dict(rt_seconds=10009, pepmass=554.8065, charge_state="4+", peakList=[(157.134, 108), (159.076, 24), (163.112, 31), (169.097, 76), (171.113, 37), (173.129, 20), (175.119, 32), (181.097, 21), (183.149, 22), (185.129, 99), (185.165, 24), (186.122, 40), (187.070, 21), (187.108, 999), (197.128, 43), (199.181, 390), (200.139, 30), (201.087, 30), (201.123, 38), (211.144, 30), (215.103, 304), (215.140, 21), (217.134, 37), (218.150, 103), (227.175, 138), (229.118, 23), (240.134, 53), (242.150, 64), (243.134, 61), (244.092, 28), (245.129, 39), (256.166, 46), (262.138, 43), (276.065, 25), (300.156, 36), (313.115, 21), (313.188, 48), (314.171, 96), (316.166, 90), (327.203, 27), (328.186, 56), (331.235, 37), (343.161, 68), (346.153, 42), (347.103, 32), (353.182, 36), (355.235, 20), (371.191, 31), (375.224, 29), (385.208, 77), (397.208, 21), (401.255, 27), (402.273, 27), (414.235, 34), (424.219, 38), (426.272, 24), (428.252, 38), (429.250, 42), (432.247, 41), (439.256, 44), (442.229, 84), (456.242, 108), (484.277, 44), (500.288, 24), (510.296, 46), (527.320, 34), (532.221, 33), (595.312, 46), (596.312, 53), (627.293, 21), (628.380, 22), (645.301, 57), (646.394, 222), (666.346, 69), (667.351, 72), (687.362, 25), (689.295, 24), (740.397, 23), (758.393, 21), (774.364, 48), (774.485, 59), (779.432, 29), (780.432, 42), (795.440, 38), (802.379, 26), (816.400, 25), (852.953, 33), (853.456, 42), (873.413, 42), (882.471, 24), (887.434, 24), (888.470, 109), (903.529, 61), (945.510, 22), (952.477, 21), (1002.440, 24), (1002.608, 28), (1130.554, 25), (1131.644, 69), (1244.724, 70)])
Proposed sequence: DVIIADC(+57.02)GKIEVEKPFAIAK
Confidence: 99%
Mods: carbamidomethylation on C7 | Molecular formula: C100H166N24O30S | Bond coverage: 14 of 19 | Residues whose order the peaks leave open: D1-V2, C7-K9, P15-F16, A19-K20
Fragment ions:
187.108 → a2
215.103 → b2
646.394 → y6
888.470 → y16²⁺
218.150 → y2
316.166 → PFA internal
1244.724 → y11
1131.644 → y10
903.529 → y8
774.485 → y7
328.186 → b3
256.166 → AIA internal
429.250 → PFAI internal
853.456 → y15²⁺+i
346.153 → C(+57.02)GK internal
428.252 → GKIE internal
201.123 → y2-NH3
795.440 → y14²⁺
331.235 → y3
300.156 → IAD internal
852.953 → y15²⁺
347.103 → ADC(+57.02) internal
200.139 → y2-H2O
1002.608 → y9
402.273 → y4
500.288 → PFAIA internal

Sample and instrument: The sample was sourced from Homo sapiens. Recorded for this sample: material: cell line; strain: OVKATE. Proteins were digested with trypsin. Precursor fragmentation: HCD.